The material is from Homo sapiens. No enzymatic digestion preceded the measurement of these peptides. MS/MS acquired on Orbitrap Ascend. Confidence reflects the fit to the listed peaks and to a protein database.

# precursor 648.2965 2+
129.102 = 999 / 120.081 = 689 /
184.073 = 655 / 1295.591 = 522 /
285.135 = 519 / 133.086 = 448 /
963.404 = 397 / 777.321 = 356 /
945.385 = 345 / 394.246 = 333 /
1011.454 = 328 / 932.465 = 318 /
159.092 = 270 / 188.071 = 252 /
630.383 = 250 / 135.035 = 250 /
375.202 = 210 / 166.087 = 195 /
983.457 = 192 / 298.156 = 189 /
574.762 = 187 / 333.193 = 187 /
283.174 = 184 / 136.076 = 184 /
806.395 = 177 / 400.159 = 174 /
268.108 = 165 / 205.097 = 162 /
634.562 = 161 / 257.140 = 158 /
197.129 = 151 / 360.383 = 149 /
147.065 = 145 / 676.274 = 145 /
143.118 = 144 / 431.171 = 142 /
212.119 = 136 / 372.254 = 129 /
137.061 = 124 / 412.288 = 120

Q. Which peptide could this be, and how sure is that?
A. FHDFETWKW
Conf.: confident
Runners-up: n/a

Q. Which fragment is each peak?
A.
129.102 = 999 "?" / 120.081 = 689 "F immonium" /
184.073 = 655 "?" / 1295.591 = 522 "parent" /
285.135 = 519 "b2" / 133.086 = 448 "?" /
963.404 = 397 "b7" / 777.321 = 356 "b6" /
945.385 = 345 "b7-H2O" / 394.246 = 333 "?" /
1011.454 = 328 "y7" / 932.465 = 318 "?" /
159.092 = 270 "W immonium" / 188.071 = 252 "?" /
630.383 = 250 "?" / 135.035 = 250 "?" /
375.202 = 210 "?" / 166.087 = 195 "?" /
983.457 = 192 "?" / 298.156 = 189 "?" /
574.762 = 187 "y8^2+" / 333.193 = 187 "y2" /
283.174 = 184 "?" / 136.076 = 184 "?" /
806.395 = 177 "?" / 400.159 = 174 "b3" /
268.108 = 165 "?" / 205.097 = 162 "y1" /
634.562 = 161 "?" / 257.140 = 158 "a2" /
197.129 = 151 "?" / 360.383 = 149 "?" /
147.065 = 145 "?" / 676.274 = 145 "b5" /
143.118 = 144 "?" / 431.171 = 142 "?" /
212.119 = 136 "?" / 372.254 = 129 "?" /
137.061 = 124 "?" / 412.288 = 120 "?"

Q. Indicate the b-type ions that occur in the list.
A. b2, b3, b5, b6 and b7.

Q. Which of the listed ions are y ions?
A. y1, y2, y7 and y8.

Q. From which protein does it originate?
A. Chloride channel CLIC-like protein 1 (CLCC1, Q96S66), residues 164 to 172.

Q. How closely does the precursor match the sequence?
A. The m/z should be 648.2958 in theory, so the error is +1.0 ppm.